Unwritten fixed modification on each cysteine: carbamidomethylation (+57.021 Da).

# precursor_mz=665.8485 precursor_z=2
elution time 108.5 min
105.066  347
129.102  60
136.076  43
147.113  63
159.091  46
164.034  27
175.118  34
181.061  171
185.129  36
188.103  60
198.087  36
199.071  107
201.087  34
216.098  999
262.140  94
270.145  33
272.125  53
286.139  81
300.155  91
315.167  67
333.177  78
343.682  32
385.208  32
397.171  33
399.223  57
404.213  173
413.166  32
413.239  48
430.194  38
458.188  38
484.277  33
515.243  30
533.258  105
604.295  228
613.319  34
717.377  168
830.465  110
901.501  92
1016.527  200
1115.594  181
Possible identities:
1. SQVDALIAEAADK, secure
Mods: none; Chemical formula: C56H95N15O22; Explained intensity: 79%; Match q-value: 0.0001; From protein: Charged multivesicular body protein 1b (did-2, Q9TXI3); Taxon: Caenorhabditis elegans; Residues whose order the peaks leave open: S1-Q2
Marked peaks: y_1 +K 147.113; y_2 +D 262.140; y_3 +A 333.177; y_4 +A 404.213; y_5 +E 533.258; y_6 +A 604.295; y_7 +I 717.377; y_8 +L 830.465; y_9 +A 901.501; y_10 +D 1016.527; y_11 +V 1115.594; b_2 +SQ 216.098; b_3 +V 315.167; b_4 +D 430.194; y_1-H2O 129.102; y_5-H2O 515.243; b_2-H2O 198.087; b_2-NH3 199.071; b_4-NH3 413.166; a_2 188.103; int AL 185.129; int AE 201.087; int AEA 272.125; int VDA 286.139; int DAL 300.155; int IAEA 385.208; int VDAL 399.223; int DALI 413.239

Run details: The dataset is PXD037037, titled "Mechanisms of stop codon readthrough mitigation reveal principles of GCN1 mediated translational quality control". Organisms in this study: Caenorhabditis elegans and Homo sapiens. For digestion, trypsin was used. The measurements used Q Exactive HF as the mass spectrometer and HCD for fragmentation.